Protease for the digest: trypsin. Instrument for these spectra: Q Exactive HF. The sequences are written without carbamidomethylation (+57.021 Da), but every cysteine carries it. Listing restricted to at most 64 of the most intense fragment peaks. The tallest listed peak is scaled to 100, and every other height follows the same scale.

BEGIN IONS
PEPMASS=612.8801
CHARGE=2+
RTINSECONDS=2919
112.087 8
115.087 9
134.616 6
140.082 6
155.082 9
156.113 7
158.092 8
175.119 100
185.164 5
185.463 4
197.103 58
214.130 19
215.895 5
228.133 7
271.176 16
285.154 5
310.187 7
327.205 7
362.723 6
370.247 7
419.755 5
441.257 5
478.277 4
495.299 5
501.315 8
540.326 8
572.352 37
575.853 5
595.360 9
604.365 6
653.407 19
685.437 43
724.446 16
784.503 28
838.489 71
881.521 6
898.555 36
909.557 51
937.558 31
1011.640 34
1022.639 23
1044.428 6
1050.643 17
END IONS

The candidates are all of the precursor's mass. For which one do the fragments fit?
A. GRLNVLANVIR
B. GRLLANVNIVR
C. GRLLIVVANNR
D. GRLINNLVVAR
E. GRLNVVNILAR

A
In terms of matched b and y ions, the counts are 17 for A, 10 for B, 5 for C, 5 for D and 9 for E.

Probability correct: 99%
Matched peaks: 175.119 (y1), 838.489 (b8), 197.103 (b2-17), 685.437 (y6), 572.352 (y5), 898.555 (y8), 1011.640 (y9), 937.558 (b9), 784.503 (y7), 653.407 (b6), 214.130 (b2), 1050.643 (b10), 271.176 (y2-17), 724.446 (b7), 112.087 (immonium R-17), 158.092 (y1-17), 540.326 (b5), 501.315 (y4), 310.187 (b3-17), 327.205 (b6^2), 370.247 (y3-17), 228.133 (int LN), 604.365 (prec-17^2), 881.521 (y8-17), 362.723 (b7^2), 575.853 (y10-17^2), 441.257 (b4), 285.154 (int ANV)